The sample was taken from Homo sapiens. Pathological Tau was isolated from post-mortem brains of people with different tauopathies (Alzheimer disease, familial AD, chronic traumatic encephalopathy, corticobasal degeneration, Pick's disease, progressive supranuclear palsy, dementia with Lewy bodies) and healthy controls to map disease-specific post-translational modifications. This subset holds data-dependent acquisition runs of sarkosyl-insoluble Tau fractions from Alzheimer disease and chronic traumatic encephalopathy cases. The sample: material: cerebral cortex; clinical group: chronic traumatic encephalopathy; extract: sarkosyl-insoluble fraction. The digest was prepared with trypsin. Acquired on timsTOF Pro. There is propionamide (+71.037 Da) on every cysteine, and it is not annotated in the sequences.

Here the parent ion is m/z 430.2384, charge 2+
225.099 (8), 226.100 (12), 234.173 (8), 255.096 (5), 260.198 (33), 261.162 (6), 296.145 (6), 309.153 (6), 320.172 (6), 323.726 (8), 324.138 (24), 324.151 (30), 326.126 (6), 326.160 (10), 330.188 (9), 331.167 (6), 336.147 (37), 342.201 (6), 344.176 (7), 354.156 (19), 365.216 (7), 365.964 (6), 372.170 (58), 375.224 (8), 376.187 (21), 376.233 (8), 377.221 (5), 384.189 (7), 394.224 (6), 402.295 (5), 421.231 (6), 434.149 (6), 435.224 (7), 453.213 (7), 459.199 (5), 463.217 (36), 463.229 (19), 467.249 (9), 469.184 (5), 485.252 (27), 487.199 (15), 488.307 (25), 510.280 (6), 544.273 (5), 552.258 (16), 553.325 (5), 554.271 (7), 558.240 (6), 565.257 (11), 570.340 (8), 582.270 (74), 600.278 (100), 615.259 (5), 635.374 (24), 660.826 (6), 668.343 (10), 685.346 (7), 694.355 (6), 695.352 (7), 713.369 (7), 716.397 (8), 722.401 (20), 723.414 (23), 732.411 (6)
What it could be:
#1 HSFIDLK, probability 98%
Modified residues: none
Formula: C40H62N10O11
Calculated monoisotopic mass: 858.4600 Da
Mass error: +2.7 ppm
Matched intensity: 54%
Residues whose order the peaks leave open: none
Annotation:
m/z 260.198: y2
m/z 375.224: y3
m/z 488.307: y4
m/z 635.374: y5
m/z 722.401: y6
m/z 225.099: b2
m/z 372.170: b3
m/z 485.252: b4
m/z 600.278: b5
m/z 713.369: b6
m/z 354.156: b3-H2O
m/z 467.249: b4-H2O
m/z 582.270: b5-H2O
m/z 695.352: b6-H2O
m/z 344.176: a3
m/z 421.231: parent-H2O²⁺
m/z 261.162: internal-FI
m/z 342.201: internal-IDL
m/z 376.187: internal-FID
m/z 463.217: internal-SFID